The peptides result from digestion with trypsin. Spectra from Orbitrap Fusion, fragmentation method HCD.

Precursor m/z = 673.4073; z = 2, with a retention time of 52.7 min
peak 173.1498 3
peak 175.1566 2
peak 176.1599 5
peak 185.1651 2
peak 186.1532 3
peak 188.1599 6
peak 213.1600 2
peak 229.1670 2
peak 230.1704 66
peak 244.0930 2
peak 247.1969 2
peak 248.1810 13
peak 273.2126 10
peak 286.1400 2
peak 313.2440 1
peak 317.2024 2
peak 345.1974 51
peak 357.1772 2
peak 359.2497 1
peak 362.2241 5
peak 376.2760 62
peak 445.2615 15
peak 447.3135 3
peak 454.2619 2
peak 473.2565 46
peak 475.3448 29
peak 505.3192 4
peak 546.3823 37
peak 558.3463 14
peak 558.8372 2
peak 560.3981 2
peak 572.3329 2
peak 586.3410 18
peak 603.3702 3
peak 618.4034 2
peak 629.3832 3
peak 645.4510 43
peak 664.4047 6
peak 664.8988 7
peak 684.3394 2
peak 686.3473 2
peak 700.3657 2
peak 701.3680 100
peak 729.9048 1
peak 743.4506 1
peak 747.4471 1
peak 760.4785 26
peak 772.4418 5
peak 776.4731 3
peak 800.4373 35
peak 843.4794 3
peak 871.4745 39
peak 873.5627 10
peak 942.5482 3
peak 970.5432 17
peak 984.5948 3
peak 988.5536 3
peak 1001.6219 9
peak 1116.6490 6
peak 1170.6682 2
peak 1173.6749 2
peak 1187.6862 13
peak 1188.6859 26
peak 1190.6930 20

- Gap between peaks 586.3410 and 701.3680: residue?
  The gap equals 115.0270 and corresponds to aspartate (D), which has a residue mass of 115.0269.

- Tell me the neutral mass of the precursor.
  By the relation M = (m/z − 1.00728) × 2, M is 1344.800 Da.

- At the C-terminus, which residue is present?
  The residue is lysine (K).

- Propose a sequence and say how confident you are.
  [TMT6plex]-DQIDVAVK[TMT6plex] (prob. 99%)

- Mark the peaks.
  y1+	376.2760
y2+	475.3448
y3+	546.3823
y4+	645.4510
y5+	760.4785
y6+	873.5627
y7+	1001.6219
b1+	345.1974
b2+	473.2565
b3+	586.3410
b4+	701.3680
b5+	800.4373
b6+	871.4745
b7+	970.5432
y1-NH3+	359.2497
y5-NH3+	743.4506
y7-NH3+	984.5948
b4-NH3+	684.3394
a1+	317.2024
a2+	445.2615
a3+	558.3463
a5+	772.4418
a6+	843.4794
a7+	942.5482
precursor-H2O++	664.4047
precursor-NH3++	664.8988
int(DVA)	286.1400
int(QID)	357.1772
whole tag	230.1704